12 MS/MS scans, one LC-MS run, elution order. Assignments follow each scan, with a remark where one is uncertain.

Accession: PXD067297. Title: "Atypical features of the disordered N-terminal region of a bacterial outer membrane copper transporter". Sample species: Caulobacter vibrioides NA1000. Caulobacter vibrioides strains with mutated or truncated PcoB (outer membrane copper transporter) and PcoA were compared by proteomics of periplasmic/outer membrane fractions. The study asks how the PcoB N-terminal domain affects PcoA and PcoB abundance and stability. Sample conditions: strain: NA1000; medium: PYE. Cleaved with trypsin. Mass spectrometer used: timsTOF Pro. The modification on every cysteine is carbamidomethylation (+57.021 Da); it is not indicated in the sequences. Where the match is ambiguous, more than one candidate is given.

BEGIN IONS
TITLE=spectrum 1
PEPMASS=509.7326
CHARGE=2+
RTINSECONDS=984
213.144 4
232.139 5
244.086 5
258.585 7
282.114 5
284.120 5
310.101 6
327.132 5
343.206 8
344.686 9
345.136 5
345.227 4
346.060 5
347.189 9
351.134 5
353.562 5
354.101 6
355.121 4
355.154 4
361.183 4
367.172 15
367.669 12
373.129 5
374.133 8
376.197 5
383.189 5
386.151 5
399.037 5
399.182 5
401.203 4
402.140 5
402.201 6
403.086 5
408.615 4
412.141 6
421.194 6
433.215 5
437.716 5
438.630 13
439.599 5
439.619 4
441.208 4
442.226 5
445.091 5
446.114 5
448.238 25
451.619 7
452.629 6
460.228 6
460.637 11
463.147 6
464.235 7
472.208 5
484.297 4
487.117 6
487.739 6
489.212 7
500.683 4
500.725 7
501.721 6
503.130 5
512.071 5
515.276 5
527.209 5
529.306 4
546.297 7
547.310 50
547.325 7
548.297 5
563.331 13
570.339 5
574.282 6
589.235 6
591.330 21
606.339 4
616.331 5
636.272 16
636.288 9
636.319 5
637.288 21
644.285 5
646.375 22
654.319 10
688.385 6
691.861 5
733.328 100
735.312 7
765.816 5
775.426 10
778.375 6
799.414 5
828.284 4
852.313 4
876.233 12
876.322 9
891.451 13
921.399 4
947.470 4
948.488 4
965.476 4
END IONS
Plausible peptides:
* VGEPGMSEGR | 40%
Observed mass: 1017.451 Da
Identified fragments: 232.14 y2 +GR, 361.18 y3 +E, 636.27 y6 +GMS, 733.33 y7 +P, 367.17 y7(2+), 383.19 b4, 500.73 p-H2O(2+)

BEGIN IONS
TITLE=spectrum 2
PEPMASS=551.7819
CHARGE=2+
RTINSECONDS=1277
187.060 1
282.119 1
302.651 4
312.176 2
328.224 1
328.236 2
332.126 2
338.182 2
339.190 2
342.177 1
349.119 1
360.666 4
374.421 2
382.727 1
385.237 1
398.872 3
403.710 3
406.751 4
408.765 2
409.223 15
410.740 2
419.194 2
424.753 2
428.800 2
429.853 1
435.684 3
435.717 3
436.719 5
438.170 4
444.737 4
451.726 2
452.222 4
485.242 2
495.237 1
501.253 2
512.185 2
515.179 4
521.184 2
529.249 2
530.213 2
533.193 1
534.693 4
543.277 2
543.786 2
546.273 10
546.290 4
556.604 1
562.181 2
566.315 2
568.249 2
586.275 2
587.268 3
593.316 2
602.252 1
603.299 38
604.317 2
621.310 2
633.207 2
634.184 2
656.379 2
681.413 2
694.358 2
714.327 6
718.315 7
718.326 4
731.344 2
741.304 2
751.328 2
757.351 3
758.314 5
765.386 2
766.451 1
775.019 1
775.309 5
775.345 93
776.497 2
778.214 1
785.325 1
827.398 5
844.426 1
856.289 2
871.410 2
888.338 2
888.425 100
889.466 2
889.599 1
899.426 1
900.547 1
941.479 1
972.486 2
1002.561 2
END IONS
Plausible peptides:
* TLLGDGHAYR | 99%
Share of listed intensity explained: 63%
Protein: Type 1 glutamine amidotransferase (GATase1) domain protein (CCNA_00414, A0A0H3C3K7)
Position in protein: 28-37
Species: Caulobacter vibrioides
Observed mass: 1101.549 Da
Residues the ladder does not order: Y9-R10
Identified fragments: 338.18 y2 +YR, 409.22 y3 +A, 546.27 y4 +H, 603.30 y5 +G, 718.33 y6 +D, 775.35 y7 +G, 888.43 y8 +L, 501.25 y9(2+) +L, 328.22 b3 +TLL, 385.24 b4 +G, 694.36 b7 +DGH, 765.39 b8 +A, 529.25 y4-NH3, 586.28 y5-NH3, 757.35 y7-H2O, 758.31 y7-NH3, 871.41 y8-NH3, 435.72 y8-H2O(2+), 543.28 p-NH3(2+)

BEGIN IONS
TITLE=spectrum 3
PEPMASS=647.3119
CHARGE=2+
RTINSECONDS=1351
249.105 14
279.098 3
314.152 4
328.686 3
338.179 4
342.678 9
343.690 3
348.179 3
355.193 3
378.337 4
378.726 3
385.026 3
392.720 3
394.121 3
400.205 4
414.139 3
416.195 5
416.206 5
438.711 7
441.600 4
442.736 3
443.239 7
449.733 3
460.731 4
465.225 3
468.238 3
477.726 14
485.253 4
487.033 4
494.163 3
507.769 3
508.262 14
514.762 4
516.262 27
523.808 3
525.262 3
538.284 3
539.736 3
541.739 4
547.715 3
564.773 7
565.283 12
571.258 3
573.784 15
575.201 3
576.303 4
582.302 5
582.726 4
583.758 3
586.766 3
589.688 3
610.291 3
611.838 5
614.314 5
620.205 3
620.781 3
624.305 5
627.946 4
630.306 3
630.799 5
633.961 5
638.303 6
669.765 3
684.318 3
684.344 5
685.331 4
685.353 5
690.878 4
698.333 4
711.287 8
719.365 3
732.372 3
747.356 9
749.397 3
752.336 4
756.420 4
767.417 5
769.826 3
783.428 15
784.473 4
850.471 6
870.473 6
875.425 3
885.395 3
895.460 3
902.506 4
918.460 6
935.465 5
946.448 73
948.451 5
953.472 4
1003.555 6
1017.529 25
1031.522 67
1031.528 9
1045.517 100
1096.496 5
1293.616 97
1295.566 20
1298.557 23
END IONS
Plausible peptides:
* FDPHLHQAVTE | 98%
Share of listed intensity explained: 45%
Protein: Protein GrpE (grpE, B8GXP4)
Position in protein: 126-136
Species: Caulobacter vibrioides
Observed mass: 1292.609 Da
Residues the ladder does not order: F1-D2, P3-L5
Identified fragments: 249.11 y2 +TE, 348.18 y3 +V, 684.32 y6 +HQA, 1031.53 y9 +PHL, 516.26 y9(2+), 610.29 b5, 747.36 b6 +H, 875.43 b7 +Q, 946.45 b8 +A, 1045.52 b9 +V, 573.78 b10(2+) +T, 465.23 b8-NH3(2+), 564.77 b10-H2O(2+), 565.28 b10-NH3(2+), 582.30 a5, 918.46 a8, 638.30 p-H2O(2+), 1293.62 p

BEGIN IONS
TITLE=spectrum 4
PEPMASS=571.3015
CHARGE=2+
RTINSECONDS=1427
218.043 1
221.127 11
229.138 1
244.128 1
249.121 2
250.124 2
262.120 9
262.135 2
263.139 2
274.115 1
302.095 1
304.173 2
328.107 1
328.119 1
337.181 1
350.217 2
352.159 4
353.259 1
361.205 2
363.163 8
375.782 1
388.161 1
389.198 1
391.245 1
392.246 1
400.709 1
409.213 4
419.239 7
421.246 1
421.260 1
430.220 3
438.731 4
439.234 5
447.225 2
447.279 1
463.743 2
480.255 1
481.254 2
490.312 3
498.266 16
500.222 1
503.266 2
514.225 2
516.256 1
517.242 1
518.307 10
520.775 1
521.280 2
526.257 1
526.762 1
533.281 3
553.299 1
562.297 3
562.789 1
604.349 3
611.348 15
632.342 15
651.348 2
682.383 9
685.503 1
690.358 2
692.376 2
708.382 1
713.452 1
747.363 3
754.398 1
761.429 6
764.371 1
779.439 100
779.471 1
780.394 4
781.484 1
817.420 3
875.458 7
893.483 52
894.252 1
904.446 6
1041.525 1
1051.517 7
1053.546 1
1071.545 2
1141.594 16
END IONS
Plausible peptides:
* TFNPALHVDK | 99%
Share of listed intensity explained: 69%
Protein: Acylamino-acid-releasing enzyme (CCNA_02065, A0A0H3C9P9)
Position in protein: 616-625
Species: Caulobacter vibrioides
Observed mass: 1140.588 Da
Residues the ladder does not order: D9-K10
Identified fragments: 262.14 y2 +DK, 361.21 y3 +V, 498.27 y4 +H, 611.35 y5 +L, 682.38 y6 +A, 779.44 y7 +P, 893.48 y8 +N, 520.78 y9(2+) +F, 249.12 b2 +TF, 363.16 b3 +N, 244.13 y2-H2O, 480.26 y4-H2O, 761.43 y7-H2O, 875.46 y8-H2O, 438.73 y8-NH3(2+), 514.23 b5-NH3, 764.37 b7-NH3, 221.13 a2, 562.30 p-H2O(2+), 562.79 p-NH3(2+), 1141.59 p, 350.22 internal LHV, 352.16 internal HVD, 419.24 internal PALH, 518.31 internal PALHV

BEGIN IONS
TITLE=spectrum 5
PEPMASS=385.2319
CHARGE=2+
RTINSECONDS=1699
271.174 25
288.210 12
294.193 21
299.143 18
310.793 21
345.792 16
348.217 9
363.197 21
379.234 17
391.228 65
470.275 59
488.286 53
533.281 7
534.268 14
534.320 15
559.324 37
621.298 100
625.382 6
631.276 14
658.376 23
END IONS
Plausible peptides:
* IPAPPFK | 95%
Share of listed intensity explained: 42%
Protein: Aminoacyl-histidine dipeptidase (CCNA_03127, A0A0H3CE08)
Position in protein: 66-72
Species: Caulobacter vibrioides
Observed mass: 768.449 Da
Residues the ladder does not order: I1-P2, P5-K7
Identified fragments: 391.23 y3 +PFK, 488.29 y4 +P, 559.32 y5 +A, 379.23 b4, 470.28 y4-H2O

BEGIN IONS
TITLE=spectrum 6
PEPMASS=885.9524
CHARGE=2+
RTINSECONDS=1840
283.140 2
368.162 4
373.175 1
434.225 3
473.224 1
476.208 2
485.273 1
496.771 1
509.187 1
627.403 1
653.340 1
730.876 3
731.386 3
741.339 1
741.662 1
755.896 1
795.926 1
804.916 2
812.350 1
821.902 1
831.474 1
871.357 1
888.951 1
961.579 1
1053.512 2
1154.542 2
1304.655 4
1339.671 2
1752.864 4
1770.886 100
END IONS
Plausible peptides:
* YFGVSEEKLNGLSAEK | 85%
Share of listed intensity explained: 77%
Protein: SapC surface layer protein (CCNA_00215, A0A0H3C4Q7)
Position in protein: 206-221
Species: Caulobacter vibrioides
Observed mass: 1769.890 Da
Residues the ladder does not order: Y1-F2, S5-E7, K8-L9, N10-L12, S13-K16
Identified fragments: 434.23 y4, 1304.66 y12, 730.88 y14(2+) +GV, 368.16 b3 +YFG, 812.35 b7, 1053.51 b9 +KL, 283.14 a2, 1770.89 p

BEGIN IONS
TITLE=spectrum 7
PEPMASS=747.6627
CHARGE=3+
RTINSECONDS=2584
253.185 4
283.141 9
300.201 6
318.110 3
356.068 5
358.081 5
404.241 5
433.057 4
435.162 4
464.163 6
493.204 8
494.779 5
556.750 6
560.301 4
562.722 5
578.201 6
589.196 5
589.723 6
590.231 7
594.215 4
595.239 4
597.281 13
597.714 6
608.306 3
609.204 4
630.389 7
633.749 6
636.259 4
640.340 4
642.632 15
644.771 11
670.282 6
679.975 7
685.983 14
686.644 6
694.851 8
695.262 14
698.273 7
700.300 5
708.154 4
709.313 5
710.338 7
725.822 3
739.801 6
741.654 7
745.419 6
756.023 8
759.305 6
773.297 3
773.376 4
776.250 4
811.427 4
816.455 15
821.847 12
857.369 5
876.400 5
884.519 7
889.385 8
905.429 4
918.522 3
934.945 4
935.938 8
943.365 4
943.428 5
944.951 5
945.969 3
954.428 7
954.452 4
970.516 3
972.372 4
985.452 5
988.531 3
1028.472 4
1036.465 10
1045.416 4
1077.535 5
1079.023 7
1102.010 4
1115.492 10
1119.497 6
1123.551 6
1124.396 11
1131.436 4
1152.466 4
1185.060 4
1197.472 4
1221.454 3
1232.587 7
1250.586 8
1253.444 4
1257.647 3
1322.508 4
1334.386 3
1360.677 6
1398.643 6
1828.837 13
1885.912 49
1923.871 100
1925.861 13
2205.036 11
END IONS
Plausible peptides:
* DAMPIADEAGDEATADLLTQR with a potassium ion in place of a proton (+37.956 Da) (unlocalised) | 40%
Observed mass: 2239.966 Da
Identified fragments: 630.39 y5, 745.42 y6 +D, 816.46 y7 +A, 988.53 y9 +AT, 494.78 y9(2+), 1398.64 y13, 821.85 y15(2+) +DE, 857.37 y16(2+) +A, 1923.87 y18 +PI, 318.11 b3 +DAM, 1124.40 b11, 1253.44 b12 +E, 970.52 y9-H2O, 741.65 p-H2O(3+)

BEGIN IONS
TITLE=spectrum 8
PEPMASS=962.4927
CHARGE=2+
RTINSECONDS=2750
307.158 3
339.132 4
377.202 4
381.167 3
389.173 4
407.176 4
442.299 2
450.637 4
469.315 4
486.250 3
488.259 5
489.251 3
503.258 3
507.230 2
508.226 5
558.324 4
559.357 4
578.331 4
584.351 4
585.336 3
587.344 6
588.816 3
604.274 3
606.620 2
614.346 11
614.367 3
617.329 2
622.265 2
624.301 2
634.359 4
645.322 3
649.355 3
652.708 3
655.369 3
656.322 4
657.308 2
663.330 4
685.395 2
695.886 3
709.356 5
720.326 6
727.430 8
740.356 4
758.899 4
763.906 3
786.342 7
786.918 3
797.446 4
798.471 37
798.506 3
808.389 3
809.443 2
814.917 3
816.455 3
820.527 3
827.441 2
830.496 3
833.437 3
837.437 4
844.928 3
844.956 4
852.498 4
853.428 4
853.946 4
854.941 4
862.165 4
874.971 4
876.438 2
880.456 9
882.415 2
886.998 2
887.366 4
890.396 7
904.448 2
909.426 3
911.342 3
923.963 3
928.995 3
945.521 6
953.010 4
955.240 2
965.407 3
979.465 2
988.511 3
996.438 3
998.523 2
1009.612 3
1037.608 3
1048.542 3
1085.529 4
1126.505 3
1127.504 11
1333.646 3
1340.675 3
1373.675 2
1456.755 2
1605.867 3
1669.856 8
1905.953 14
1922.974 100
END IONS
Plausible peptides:
* AIKVGDTLPAATFMTSTAE | 70%
Observed mass: 1922.971 Da
Identified fragments: 407.18 y4, 508.23 y5 +T, 786.34 y7 +FM, 887.37 y8 +T, 1126.51 y11 +PAA, 469.32 b5, 584.35 b6 +D, 685.40 b7 +T, 798.47 b8 +L, 1037.61 b11 +PAA, 389.17 y4-H2O, 634.36 b13-H2O(2+), 844.93 b17-NH3(2+), 880.46 b18-NH3(2+), 1009.61 a11

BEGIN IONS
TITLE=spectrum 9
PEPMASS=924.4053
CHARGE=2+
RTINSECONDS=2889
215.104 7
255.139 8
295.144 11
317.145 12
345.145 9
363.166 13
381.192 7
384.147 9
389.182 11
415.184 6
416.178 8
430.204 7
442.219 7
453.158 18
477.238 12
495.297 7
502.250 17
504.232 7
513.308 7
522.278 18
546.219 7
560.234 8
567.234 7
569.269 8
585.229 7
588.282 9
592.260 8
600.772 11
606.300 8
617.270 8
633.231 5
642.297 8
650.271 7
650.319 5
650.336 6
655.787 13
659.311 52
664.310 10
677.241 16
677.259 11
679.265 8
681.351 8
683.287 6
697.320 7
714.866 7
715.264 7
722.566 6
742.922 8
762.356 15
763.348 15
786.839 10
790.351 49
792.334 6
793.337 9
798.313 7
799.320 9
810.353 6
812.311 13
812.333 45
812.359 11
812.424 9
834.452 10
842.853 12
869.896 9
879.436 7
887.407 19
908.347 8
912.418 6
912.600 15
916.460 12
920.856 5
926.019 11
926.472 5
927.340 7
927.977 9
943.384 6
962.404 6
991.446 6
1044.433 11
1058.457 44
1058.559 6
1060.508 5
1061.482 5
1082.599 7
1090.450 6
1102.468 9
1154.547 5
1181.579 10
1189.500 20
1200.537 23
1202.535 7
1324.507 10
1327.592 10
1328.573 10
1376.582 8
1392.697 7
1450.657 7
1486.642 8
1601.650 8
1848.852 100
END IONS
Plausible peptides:
* EGVEMIMPGDNAELDVE | 60%
Observed mass: 1846.796 Da
Identified fragments: 1058.46 y10, 1189.50 y11 +M, 415.18 b4, 546.22 b5 +M, 659.31 b6 +I, 790.35 b7 +M, 887.41 b8 +P, 1486.64 b14, 1601.65 b15 +D, 943.38 y9-H2O

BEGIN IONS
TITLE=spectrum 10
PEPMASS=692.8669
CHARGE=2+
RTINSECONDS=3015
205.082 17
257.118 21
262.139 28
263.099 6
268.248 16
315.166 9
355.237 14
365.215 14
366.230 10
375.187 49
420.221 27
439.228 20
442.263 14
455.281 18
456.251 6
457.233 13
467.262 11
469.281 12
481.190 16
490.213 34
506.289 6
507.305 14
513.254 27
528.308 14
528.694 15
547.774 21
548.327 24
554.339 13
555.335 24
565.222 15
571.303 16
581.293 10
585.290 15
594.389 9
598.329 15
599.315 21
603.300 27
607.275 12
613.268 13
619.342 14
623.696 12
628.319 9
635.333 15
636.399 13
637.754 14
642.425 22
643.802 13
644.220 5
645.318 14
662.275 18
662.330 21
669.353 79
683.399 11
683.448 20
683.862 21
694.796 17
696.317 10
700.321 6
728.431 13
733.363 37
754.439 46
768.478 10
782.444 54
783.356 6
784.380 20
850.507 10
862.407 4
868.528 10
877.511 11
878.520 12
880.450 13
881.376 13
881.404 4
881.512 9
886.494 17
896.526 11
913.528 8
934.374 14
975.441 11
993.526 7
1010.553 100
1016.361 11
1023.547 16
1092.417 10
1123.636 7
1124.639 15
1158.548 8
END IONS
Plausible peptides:
* LIAQGADILDIGGE | 99%
Share of listed intensity explained: 31%
Protein: Dihydropteroate synthase (CCNA_03332, A0A0H3CCU6)
Position in protein: 39-52
Species: Caulobacter vibrioides
Observed mass: 1383.719 Da
Residues the ladder does not order: A3-A6, G13-E14
Identified fragments: 205.08 y2 +GE, 375.19 y4 +IG, 490.21 y5 +D, 603.30 y6 +L, 1158.55 y12, 554.34 b6, 669.35 b7 +D, 782.44 b8 +I, 1010.55 b10 +LD, 1123.64 b11 +I, 585.29 y6-H2O, 877.51 b9-H2O, 993.53 b10-NH3, 683.86 p-H2O(2+), 457.23 internal DILD, 878.52 b9-H2O iso1

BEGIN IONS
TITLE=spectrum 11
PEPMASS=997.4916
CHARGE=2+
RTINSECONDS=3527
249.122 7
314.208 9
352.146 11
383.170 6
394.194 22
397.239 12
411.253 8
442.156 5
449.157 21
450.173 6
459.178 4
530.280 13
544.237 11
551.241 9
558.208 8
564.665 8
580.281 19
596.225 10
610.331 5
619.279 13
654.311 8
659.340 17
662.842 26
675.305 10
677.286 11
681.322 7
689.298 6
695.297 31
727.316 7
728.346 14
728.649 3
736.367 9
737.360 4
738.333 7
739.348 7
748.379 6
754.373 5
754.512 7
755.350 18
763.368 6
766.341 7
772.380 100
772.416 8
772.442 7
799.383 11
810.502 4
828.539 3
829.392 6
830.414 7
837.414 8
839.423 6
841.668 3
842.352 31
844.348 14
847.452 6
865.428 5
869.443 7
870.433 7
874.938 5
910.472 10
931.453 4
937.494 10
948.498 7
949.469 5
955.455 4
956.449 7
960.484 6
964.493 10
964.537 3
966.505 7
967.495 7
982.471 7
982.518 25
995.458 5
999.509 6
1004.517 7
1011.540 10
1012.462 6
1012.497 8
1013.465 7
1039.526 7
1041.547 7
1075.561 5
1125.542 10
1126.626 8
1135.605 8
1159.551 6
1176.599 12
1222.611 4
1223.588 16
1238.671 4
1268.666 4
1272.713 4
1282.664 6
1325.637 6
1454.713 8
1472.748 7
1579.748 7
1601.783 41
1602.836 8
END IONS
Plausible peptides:
* TLVTDQNPLGLDGFEFVE | 99%
Share of listed intensity explained: 33%
Protein: 4-hydroxyphenylpyruvate dioxygenase (CCNA_02616, A0A0H3CB33)
Position in protein: 2-19
Species: Caulobacter vibrioides
Observed mass: 1992.969 Da
Residues the ladder does not order: T1-V3, Q6-N7, G13-E15, F16-E18
Identified fragments: 394.19 y3 +FVE, 727.32 y6 +GFE, 842.35 y7 +D, 955.46 y8 +L, 1012.46 y9 +G, 1125.54 y10 +L, 1222.61 y11 +P, 1579.75 y14 +DQN, 314.21 b3 +TLV, 530.28 b5 +TD, 772.38 b7 +QN, 869.44 b8 +P, 982.52 b9 +L, 1039.53 b10 +G, 397.24 b4-H2O, 754.37 b7-H2O, 755.35 b7-NH3, 964.49 b9-H2O, 1135.61 b11-NH3, 1454.71 b14-NH3, 1011.54 a10, 459.18 internal TDQN, 1013.47 y9 iso1

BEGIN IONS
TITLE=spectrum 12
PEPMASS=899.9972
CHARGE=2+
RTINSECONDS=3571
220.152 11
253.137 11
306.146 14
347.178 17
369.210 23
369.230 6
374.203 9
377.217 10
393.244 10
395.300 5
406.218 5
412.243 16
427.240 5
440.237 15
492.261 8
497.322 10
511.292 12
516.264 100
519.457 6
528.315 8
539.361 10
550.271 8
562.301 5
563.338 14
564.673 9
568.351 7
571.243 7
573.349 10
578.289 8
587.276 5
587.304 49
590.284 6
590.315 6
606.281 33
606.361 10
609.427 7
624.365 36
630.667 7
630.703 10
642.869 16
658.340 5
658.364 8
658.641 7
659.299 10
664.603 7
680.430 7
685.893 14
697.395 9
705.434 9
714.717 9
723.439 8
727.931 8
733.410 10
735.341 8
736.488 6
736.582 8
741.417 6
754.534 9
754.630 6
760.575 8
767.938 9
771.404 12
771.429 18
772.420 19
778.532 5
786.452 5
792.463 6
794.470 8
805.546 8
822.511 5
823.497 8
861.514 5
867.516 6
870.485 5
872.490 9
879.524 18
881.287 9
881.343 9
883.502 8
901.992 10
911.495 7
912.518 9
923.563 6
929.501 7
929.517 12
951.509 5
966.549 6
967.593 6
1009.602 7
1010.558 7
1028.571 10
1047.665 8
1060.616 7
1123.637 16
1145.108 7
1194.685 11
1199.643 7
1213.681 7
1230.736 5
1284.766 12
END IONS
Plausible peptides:
* SAFVGSGPLLVLAAPTAVE | 90%
Share of listed intensity explained: 29%
Protein: Peptidase, M16 family (CCNA_02721, A0A0H3CCX1)
Position in protein: 489-507
Species: Caulobacter vibrioides
Observed mass: 1797.980 Da
Residues the ladder does not order: S1-F3, V4-G7, P8-L10, P15-E19
Identified fragments: 516.26 y5, 587.30 y6 +A, 658.34 y7 +A, 771.43 y8 +L, 870.49 y9 +V, 306.15 b3 +SAF, 606.28 b7, 929.50 b10 +PLL, 1028.57 b11 +V, 911.50 b10-H2O, 1010.56 b11-H2O, 1123.64 b12-H2O, 1194.69 b13-H2O, 578.29 a7, 369.21 internal PTAV